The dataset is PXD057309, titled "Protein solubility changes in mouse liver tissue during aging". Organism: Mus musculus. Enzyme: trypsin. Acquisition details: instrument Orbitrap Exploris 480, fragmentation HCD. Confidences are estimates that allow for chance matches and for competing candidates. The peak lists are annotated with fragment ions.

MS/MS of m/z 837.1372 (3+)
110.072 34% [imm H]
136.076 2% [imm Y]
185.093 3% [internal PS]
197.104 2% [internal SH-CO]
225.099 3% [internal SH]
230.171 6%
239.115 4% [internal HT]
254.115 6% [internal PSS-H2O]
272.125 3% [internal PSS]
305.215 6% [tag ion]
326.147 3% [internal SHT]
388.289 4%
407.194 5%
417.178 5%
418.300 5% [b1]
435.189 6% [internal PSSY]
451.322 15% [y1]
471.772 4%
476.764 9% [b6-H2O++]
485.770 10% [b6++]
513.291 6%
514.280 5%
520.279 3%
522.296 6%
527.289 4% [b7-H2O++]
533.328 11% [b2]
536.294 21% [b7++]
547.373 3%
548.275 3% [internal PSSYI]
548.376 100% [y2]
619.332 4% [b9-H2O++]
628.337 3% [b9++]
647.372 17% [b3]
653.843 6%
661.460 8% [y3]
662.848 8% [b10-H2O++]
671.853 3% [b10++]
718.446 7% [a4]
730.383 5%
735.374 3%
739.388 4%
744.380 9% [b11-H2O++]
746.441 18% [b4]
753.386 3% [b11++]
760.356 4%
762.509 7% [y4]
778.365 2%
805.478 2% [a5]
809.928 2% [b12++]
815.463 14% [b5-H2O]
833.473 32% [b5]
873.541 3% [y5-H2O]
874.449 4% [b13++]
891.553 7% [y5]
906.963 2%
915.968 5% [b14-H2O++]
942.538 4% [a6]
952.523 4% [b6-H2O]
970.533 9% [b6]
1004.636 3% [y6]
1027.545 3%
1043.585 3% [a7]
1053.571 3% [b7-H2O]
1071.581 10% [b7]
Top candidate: (tmtpro)-LDNVSHTPSSYIETLPK(tmtpro)
Match probability: 99%
Competing matches: none
PTMs: a TMTpro tag on the N-terminus and a TMTpro tag on K17; Elemental formula: C100[13C]14H183N23[15N]4O35; Theoretical neutral mass: 2508.3721 Da; Matched intensity: 85%; Backbone bonds with an ion: 15 of 16; From protein: Nucleosome assembly protein 1-like 4 (Nap1l4, Q78ZA7); Precursor neutral mass: 2508.390 Da; Residues whose order the peaks leave open: P8-S9